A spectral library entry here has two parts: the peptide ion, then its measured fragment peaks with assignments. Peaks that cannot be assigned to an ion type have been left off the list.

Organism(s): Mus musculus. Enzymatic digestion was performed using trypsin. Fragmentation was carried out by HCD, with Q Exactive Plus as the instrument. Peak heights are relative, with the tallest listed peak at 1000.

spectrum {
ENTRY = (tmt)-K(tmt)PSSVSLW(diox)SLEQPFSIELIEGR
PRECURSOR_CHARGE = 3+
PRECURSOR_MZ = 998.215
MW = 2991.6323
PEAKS
[120.081, 140] imm. F
[158.092, 82] y1-NH3
[159.091, 81] imm. W
[173.128, 147] internal SL-CO
[175.118, 191] y1
[201.123, 130] internal SL
[217.133, 225] internal PF-CO
[230.169, 535] tag ion
[232.140, 536] y2
[243.133, 130] internal LE
[245.128, 142] internal PF
[294.217, 103] b1++
[306.107, 77] internal W(diox)S
[330.165, 79] internal SLE
[332.159, 165] internal LW(diox)
[361.182, 238] y3
[419.190, 73] internal SLW(diox)
[429.775, 278] b4++
[474.266, 126] y4
[479.309, 296] b5++
[513.819, 167] b6-H2O++
[522.825, 679] b6++
[559.431, 114] a1
[570.361, 104] b7-H2O++
[574.284, 84] internal PFSIE
[579.367, 306] b7++
[587.351, 274] y5
[587.426, 611] b1
[635.841, 106] y11-H2O++
[688.401, 832] b8++
[716.391, 233] y6
[722.911, 398] b9-H2O++
[731.916, 713] b9++
[779.453, 152] b10-H2O++
[779.954, 162] b10-H2O++ isotope
[788.458, 177] b10++
[829.474, 133] y7
[852.978, 453] b11++
[858.542, 91] b4
[916.506, 300] y8
[929.615, 80] a5
[957.610, 127] b5
[1044.641, 119] b6
[1063.574, 165] y9
[1160.627, 1000] y10
[1271.664, 145] y11-NH3
[1288.686, 164] y11
[1417.727, 157] y12
}
Confidence: 90%

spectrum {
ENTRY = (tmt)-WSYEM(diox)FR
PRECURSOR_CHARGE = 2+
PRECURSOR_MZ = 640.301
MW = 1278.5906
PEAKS
[102.055, 108] imm. E
[112.087, 87] imm. R-NH3
[120.081, 354] imm. F
[136.075, 125] imm. Y
[158.092, 237] y1-NH3
[175.118, 572] y1
[230.170, 1000] tag ion
[305.160, 171] y2-NH3
[388.254, 88] a1
[416.248, 114] b1
[468.191, 55] y3-NH3
[485.216, 135] y3
[503.280, 140] b2
[638.348, 51] a3
[666.343, 77] b3
[795.385, 229] b4
[864.352, 181] y6
[958.414, 106] b5
}
Confidence: 90%

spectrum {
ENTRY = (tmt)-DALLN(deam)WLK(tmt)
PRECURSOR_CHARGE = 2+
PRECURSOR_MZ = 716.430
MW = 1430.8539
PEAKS
[159.091, 174] imm. W
[230.169, 1000] tag ion
[345.196, 491] b1
[376.274, 710] y1
[388.237, 164] a2
[416.233, 415] b2
[489.358, 207] y2
[501.322, 97] a3
[529.317, 373] b3
[642.400, 100] b4
[675.436, 340] y3
[757.426, 486] b5
[790.469, 88] y4
[903.543, 48] y5
[943.507, 60] b6
}
Confidence: 99%